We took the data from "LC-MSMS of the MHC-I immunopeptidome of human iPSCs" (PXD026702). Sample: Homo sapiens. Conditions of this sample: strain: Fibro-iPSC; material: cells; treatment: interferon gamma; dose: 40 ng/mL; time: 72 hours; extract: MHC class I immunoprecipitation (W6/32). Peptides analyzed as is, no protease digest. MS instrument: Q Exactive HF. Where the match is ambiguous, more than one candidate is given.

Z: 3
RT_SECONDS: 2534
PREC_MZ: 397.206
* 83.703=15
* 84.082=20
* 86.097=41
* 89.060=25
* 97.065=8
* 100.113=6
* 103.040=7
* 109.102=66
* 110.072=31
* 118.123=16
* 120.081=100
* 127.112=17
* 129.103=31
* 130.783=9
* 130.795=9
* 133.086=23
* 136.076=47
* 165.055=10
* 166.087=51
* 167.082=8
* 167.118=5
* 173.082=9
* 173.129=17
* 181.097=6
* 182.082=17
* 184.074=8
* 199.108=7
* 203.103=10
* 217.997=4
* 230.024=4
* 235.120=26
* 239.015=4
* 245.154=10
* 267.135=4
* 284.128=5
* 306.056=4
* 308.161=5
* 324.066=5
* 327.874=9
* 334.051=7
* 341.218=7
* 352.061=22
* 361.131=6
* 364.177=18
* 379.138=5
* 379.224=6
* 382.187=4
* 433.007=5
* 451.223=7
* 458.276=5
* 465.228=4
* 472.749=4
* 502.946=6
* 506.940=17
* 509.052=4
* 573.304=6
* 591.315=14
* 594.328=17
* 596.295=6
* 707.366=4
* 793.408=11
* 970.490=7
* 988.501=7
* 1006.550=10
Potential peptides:
* HPFTNKPTTF, probability 99%
Mods: none; Elemental formula: C56H80N14O15; Calculated monoisotopic mass: 1188.5928 Da; Backbone bonds with an ion: 6 of 9; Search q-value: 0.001; Species: Homo sapiens; Neutral mass: 1188.596 Da; Residues whose order the peaks leave open: H1-P2, N5-K6, P7-T8
Fragment annotation: imm K-NH3 = 84.082 | imm H = 110.072 | imm F = 120.081 | y1 = 166.087 | b2 = 235.120 | y2 = 267.135 | b3-H2O = 364.177 | b3 = 382.187 | y4 = 465.228 | y6 = 707.366